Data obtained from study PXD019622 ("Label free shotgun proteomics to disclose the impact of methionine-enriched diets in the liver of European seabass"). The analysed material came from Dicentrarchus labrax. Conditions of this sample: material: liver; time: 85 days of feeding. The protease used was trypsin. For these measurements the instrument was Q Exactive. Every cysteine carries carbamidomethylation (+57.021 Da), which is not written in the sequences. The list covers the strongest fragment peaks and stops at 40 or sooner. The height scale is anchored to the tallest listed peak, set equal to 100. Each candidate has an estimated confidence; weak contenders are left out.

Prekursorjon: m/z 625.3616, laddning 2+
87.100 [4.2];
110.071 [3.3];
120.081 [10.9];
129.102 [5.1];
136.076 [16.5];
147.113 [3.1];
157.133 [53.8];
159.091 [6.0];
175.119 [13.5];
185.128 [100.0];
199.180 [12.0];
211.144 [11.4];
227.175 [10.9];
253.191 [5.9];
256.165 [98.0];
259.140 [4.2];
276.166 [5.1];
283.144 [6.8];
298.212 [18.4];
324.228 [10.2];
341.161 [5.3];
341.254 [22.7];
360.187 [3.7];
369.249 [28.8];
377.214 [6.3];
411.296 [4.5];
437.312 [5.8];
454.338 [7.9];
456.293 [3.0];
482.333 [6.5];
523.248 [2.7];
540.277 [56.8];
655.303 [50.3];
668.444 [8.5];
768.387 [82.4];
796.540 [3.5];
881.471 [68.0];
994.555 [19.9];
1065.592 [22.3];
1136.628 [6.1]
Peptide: LAALLLDYTTR
How sure: near certain, 99%
Modifications: none
Intensity explained: 89%
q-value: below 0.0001
Observed mass: 1248.709 Da
Residues the ladder does not order: none
Peak identities: {"136.076": "Imm-Y", "157.133": "a2", "175.119": "y1", "185.128": "b2", "199.180": "LL-CO internal", "227.175": "LL internal", "256.165": "b3", "259.140": "y2-NH3", "276.166": "y2", "298.212": "ALL internal", "341.254": "a4", "360.187": "y3-NH3", "369.249": "b4", "377.214": "y3", "411.296": "ALLL internal", "454.338": "a5", "482.333": "b5", "523.248": "y4-NH3", "540.277": "y4", "655.303": "y5", "768.387": "y6", "881.471": "y7", "994.555": "y8", "1065.592": "y9", "1136.628": "y10"}